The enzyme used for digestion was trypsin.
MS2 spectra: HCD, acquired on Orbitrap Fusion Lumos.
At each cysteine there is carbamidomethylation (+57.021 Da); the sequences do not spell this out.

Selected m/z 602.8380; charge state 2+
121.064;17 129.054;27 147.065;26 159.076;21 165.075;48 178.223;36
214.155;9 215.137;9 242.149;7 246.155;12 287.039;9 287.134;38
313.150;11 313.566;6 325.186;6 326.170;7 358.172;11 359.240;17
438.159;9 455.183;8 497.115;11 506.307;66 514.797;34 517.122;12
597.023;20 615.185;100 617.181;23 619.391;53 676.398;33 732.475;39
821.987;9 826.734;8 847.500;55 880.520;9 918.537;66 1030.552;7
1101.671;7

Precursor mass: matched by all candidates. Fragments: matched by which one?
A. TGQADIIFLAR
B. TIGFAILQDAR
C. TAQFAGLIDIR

A: TGQADIIFLAR. How many b and y ions does each candidate match? 11 for A, 3 for B and 1 for C.

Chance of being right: 0.99
Peak labels: 246.155: y2, 359.240: y3, 506.307: y4, 619.391: y5, 732.475: y6, 847.500: y7, 918.537: y8, 159.076: b2, 287.134: b3, 358.172: b4, 1030.552: b10, 514.797: y9-18^2, 455.183: b5-18